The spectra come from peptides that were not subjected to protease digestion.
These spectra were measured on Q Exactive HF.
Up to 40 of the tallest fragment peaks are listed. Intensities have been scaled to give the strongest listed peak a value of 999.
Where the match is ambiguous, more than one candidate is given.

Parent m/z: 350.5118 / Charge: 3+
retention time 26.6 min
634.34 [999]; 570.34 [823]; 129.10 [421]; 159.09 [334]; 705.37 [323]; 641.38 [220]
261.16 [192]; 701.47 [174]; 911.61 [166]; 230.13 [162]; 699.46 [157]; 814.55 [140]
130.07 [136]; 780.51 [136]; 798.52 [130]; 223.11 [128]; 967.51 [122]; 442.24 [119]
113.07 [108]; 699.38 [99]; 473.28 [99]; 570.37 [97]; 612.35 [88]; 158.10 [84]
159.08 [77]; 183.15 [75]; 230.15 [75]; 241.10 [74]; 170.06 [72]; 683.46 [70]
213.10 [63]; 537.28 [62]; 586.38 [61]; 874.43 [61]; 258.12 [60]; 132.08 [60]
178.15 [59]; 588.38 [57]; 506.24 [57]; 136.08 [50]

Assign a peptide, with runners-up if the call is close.
GTWAPM[Oxidation]RSK (prob. 99%)

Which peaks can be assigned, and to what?
y1-H2O (129.10); b2 (159.08); immonium W (159.09); y4-CH4SO (473.28); y4 (537.28); y5-CH4SO (570.34); y5 (634.34); y6-CH4SO (641.38); y6 (705.37); y7-NH3 (874.43)

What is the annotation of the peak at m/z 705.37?
mz=705.37; ion=y6; description=the last 6 residues (APMRSK), charge 1+

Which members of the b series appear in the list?
b2.